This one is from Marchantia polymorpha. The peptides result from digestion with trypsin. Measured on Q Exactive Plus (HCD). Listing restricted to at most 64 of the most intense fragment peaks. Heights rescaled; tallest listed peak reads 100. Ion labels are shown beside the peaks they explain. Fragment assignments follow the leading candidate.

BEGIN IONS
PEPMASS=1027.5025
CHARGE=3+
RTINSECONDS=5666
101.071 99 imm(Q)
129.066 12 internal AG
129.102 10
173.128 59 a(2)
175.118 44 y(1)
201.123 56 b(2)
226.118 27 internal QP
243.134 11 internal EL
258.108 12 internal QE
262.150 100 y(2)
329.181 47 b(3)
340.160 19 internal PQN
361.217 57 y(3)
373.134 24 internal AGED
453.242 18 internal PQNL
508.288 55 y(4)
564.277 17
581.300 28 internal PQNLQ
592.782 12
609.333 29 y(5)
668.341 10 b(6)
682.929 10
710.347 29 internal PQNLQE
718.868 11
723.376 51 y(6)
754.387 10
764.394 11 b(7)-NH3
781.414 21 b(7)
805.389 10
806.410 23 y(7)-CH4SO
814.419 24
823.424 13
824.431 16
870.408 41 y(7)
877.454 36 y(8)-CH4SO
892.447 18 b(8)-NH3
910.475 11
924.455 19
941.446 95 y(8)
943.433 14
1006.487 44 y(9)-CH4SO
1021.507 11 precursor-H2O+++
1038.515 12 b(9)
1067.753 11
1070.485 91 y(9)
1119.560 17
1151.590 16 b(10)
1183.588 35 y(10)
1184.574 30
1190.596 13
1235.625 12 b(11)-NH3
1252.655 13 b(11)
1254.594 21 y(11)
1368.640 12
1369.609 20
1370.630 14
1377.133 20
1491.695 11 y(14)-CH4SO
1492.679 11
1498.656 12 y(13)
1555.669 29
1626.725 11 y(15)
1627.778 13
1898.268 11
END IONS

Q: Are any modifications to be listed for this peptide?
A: Yep: oxidation on M22.

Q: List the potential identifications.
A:
1) SLQPQNLQELTTTAGEDALEAM(+15.99)NTFVSR, 0.99

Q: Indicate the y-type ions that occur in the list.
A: y1, y2, y3, y4, y5, y6, y7, y8, y9, y10, y11, y13 and y15.